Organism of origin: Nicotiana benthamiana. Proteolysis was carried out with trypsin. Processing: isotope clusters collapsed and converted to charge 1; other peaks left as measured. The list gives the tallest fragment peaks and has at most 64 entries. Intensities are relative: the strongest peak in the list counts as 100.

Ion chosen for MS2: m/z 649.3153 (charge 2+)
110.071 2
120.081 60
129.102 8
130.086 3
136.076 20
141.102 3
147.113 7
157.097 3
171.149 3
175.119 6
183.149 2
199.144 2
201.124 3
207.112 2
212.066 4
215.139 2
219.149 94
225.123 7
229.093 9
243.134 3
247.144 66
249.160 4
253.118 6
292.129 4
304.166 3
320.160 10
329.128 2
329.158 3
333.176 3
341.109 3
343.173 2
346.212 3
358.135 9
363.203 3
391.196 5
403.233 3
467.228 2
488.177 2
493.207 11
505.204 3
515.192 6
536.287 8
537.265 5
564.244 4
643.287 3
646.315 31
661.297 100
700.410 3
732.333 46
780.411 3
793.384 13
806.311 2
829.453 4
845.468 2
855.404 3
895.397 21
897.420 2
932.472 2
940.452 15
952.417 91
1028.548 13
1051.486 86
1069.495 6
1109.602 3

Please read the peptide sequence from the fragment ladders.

Since the precursor at m/z 649.3153 has charge 2+, its neutral mass is 1296.616 Da.

Here is the y series, read from the C-terminus and starting from water plus a proton (19.018):
y1 147.113: +128.095 = K
y(n) 333.176: +186.063 = maybe W, or A + D, or E + G; order not shown
y(n) 493.207: +160.031 = C(+57.02)
y(n) 564.244: +71.037 = A
y(n) 661.297: +97.053 = P
y(n) 732.333: +71.036 = A
y(n) 895.397: +163.064 = Y
y(n) 952.417: +57.020 = G
y(n) 1051.486: +99.069 = V
How far from the last y ion to MH+? 246.14 = maybe F + V; order not shown

The b series is read from the N-terminus and starts from a proton (1.007):
b2 247.144: +246.137 = maybe F + V; order not shown
b3 346.212: +99.068 = V
b4 403.233: +57.021 = G

Partial sequence: [246.137]VGYAPAC(+57.02)[186.063]K.

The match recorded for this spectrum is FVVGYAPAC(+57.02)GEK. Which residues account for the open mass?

FV weighs 246.137, for the gap of 246.137.
GE weighs 186.064, for the gap of 186.063.
Whole peptide: calculated 1296.617 Da, measured 1296.616.

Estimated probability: 0.99
Peak identities:
147.113 y1 +K
333.176 y3 +GE
493.207 y4 +C(+57.02)
564.244 y5 +A
661.297 y6 +P
732.333 y7 +A
895.397 y8 +Y
952.417 y9 +G
1051.486 y10 +V
247.144 b2 +FV
346.212 b3 +V
403.233 b4 +G
129.102 y1-H2O
130.086 y1-NH3
643.287 y6-H2O
219.149 a2
157.097 internal-VG
171.149 internal-VV-CO
199.144 internal-VV
292.129 internal-GYA
320.160 internal-VGY
329.128 internal-PAC(+57.02)
391.196 internal-VGYA
515.192 internal-PAC(+57.02)GE
120.081 immonium F
136.076 immonium Y